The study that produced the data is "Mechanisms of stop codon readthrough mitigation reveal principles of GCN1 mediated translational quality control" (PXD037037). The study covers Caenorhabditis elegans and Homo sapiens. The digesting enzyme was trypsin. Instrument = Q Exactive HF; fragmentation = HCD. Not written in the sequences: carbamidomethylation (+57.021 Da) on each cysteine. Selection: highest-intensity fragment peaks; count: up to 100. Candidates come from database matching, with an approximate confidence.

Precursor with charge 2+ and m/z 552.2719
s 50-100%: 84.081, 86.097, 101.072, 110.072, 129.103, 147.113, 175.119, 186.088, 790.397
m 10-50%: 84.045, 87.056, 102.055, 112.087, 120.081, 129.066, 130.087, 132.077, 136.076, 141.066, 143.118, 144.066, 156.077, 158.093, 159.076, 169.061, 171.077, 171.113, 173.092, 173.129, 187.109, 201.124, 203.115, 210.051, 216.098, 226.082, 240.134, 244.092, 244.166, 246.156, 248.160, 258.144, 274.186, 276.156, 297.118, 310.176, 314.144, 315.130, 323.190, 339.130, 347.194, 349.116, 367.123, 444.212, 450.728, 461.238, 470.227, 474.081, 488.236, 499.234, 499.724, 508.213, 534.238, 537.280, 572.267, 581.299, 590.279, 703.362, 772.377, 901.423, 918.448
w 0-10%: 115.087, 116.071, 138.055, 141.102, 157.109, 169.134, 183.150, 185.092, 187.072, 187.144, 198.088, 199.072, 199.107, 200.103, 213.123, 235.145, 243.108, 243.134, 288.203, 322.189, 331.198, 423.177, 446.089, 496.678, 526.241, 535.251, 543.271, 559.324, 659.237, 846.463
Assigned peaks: 147.113 -> y1+ | 276.156 -> y2+ | 347.194 -> y3+ | 461.238 -> y4+ | 590.279 -> y5+ | 703.362 -> y6+ | 790.397 -> y7+ | 918.448 -> y8+ | 186.088 -> b2+ | 314.144 -> b3+ | 129.103 -> y1-H2O+ | 130.087 -> y1-NH3+ | 258.144 -> y2-H2O+ | 444.212 -> y4-NH3+ | 572.267 -> y5-H2O+ | 772.377 -> y7-H2O+ | 901.423 -> y8-NH3+ | 450.728 -> y8-H2O++ | 169.061 -> b2-NH3+ | 297.118 -> b3-NH3+ | 158.093 -> a2+ | 543.271 -> precursor-H2O++ | 315.130 -> int(ENA) | 84.045 -> immonium E-H2O | 84.081 -> immonium K-NH3 | 86.097 -> immonium L/I | 87.056 -> immonium N | 101.072 -> immonium Q | 102.055 -> immonium E
Candidates, best first:
1. ANQSLENAEK	0.99
Mods: none; Chemical formula: C44H74N14O19; Bonds covered: 8 of 9; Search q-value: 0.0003; Measured neutral mass: 1102.529 Da; Residues the ladder does not order: A1-N2